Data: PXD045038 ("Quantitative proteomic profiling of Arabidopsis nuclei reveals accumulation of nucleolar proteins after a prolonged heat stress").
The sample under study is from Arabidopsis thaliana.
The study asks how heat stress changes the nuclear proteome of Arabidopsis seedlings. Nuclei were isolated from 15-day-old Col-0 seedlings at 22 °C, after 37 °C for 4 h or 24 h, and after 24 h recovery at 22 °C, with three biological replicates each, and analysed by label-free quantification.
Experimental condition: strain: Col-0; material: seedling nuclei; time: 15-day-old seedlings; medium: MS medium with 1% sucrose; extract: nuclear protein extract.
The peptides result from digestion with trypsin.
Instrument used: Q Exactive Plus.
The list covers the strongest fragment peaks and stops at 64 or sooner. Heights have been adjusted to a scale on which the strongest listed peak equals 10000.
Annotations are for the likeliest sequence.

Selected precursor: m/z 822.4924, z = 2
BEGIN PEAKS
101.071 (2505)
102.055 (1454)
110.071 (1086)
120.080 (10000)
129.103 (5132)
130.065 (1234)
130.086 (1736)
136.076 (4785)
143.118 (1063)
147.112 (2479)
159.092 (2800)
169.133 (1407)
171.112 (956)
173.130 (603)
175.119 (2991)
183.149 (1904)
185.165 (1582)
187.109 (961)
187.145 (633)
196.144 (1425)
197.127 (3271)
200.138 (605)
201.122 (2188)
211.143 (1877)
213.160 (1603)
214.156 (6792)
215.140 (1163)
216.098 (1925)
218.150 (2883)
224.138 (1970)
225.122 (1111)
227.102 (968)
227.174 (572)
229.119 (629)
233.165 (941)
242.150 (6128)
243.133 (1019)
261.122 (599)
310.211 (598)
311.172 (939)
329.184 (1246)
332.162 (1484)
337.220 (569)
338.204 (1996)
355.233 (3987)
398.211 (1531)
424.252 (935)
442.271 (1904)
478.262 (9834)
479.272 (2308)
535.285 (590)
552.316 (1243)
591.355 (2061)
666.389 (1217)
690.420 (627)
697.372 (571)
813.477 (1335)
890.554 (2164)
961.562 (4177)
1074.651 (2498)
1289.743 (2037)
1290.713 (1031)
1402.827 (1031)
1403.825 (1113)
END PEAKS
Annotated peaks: a1 = 101.071 | y1-H2O = 129.103 | y1-NH3 = 130.086 | imm Y = 136.076 | y1 = 147.112 | internal-LP-CO = 183.149 | internal-LV-CO = 185.165 | y2-H2O = 200.138 | y2-NH3 = 201.122 | internal-LP = 211.143 | internal-LV = 213.160 | a2 = 214.156 | internal-SQ = 216.098 | y2 = 218.150 | b2-H2O = 224.138 | b2-NH3 = 225.122 | internal-LL = 227.174 | b2 = 242.150 | internal-PY = 261.122 | internal-VLP = 310.211 | internal-PYA = 332.162 | b3-H2O = 337.220 | b3-NH3 = 338.204 | b3 = 355.233 | b4-H2O = 424.252 | b4 = 442.271 | y4 = 478.262 | b5-H2O = 552.316 | y5 = 591.355 | b6-NH3 = 666.389 | y6 = 690.420 | precursor-H2O++ = 813.477 | y9 = 961.562 | y10 = 1074.651 | y12 = 1289.743 | y13 = 1402.827 | y13 isotope = 1403.825
Proposed peptide: QLLSQIASLVLPYAK
Assignment confidence: firm, 99%
Elemental formula: C77H130N18O21 | Calculated monoisotopic mass: 1642.9658 Da | Intensity explained: 66% | Protein: Glycerophosphodiester phosphodiesterase GDPD5 (GDPD5, Q9C907) | Residues: 377-391 | Protein's organism: Arabidopsis thaliana | Precursor neutral mass: 1642.970 Da | Residues whose order the peaks leave open: Q1-L2, A7-L9, P12-Y13